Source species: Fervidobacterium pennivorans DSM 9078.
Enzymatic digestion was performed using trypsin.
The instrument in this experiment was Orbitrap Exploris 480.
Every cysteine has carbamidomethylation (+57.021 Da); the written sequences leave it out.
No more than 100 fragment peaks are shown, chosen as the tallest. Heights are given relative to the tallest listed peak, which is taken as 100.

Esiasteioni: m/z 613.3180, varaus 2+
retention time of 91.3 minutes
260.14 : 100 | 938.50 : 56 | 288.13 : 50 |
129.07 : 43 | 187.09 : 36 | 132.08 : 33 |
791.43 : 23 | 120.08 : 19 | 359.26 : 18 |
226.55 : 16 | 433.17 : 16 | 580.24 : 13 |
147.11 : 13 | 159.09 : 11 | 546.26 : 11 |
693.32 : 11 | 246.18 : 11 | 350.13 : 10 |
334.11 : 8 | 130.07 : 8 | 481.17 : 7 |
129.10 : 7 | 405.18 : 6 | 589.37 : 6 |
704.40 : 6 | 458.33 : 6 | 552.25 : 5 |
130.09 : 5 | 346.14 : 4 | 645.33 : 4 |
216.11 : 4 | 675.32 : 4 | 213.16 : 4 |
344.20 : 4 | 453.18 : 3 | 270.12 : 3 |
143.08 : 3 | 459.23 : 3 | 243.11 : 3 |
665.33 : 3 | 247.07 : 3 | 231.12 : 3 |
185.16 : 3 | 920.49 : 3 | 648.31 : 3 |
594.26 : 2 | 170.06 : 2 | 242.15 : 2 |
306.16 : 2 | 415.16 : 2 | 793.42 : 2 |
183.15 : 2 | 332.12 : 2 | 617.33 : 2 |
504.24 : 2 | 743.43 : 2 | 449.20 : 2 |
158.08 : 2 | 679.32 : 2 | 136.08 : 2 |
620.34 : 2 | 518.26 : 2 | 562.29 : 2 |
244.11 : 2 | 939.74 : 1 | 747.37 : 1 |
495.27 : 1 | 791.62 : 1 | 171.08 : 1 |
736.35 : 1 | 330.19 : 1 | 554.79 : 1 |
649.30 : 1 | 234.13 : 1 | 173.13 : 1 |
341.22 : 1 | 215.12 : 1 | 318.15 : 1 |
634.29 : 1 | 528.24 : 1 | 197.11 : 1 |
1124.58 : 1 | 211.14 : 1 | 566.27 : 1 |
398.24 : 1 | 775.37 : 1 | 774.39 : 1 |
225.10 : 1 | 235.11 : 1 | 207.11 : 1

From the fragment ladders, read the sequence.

For the precursor at m/z 613.3180 in charge state 2+, the neutral mass is 1224.621 Da.

y series, read from the C-terminus, beginning at water plus a proton (19.018):
y1 147.11: +128.09 = K
y2 246.18: +99.07 = V
y3 359.26: +113.08 = L/I
y4 458.33: +99.07 = V
y5 589.37: +131.04 = M
y6 704.40: +115.03 = D
y7 791.43: +87.03 = S
y8 938.50: +147.07 = F
y9 1124.58: +186.08 = W
From the final y ion to the whole peptide (MH+): 101.05 = T

For the matched peptide, TWFSDMVLVK, the calculated mass is 1224.621 Da. Telling L from I takes more than these masses.

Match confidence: high
Interpreted peaks:
147.11,y1
246.18,y2
359.26,y3
458.33,y4
589.37,y5
704.40,y6
791.43,y7
938.50,y8
1124.58,y9
288.13,b2
129.10,y1-H2O
130.09,y1-NH3
920.49,y8-H2O
270.12,b2-H2O
260.14,a2
185.16,VL-CO internal
213.16,VL internal
231.12,MV internal
247.07,DM internal
332.12,FSD-H2O internal
334.11,SDM internal
344.20,MVL internal
346.14,DMV internal
350.13,FSD internal
433.17,SDMV internal
459.23,DMVL internal
481.17,FSDM internal
120.08,immonium F
159.09,immonium W